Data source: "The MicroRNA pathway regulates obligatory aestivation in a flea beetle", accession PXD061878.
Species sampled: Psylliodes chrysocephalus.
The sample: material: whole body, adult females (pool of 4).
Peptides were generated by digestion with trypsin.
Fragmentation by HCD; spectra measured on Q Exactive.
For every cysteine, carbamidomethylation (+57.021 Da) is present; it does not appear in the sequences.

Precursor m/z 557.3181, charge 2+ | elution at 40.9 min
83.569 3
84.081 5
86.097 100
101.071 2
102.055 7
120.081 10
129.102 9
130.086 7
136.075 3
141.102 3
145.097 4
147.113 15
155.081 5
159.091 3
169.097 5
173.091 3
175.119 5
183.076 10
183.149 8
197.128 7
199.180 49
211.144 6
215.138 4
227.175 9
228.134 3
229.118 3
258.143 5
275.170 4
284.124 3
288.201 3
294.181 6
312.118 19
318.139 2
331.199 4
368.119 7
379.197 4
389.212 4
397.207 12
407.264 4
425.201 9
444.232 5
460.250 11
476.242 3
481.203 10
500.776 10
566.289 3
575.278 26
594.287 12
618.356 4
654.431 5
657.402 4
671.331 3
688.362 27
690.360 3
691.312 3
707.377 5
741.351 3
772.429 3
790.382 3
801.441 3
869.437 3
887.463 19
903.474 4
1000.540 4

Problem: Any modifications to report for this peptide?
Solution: The answer is no.

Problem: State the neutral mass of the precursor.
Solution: Taking the proton mass 1.00728 off the m/z and then multiplying by 2 gives 1112.622 Da.

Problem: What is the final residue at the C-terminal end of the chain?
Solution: Lysine, K.

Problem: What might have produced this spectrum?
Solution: LIDDHILFK
ID confidence: near certain

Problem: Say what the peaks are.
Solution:
84.081	Imm-K-NH3
86.097	Imm-L/I
120.081	Imm-F
129.102	y1-H2O
130.086	y1-NH3
147.113	y1
199.180	a2
227.175	b2
229.118	ID internal
294.181	y2
368.119	DDH internal
407.264	y3
444.232	y7(2+)
481.203	IDDH internal
500.776	y8(2+)
566.289	a5
594.287	b5
657.402	y5
707.377	b6
772.429	y6
869.437	y7-H2O
887.463	y7
1000.540	y8

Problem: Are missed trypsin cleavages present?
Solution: None were missed.

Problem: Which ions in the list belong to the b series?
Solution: b2, b5 and b6.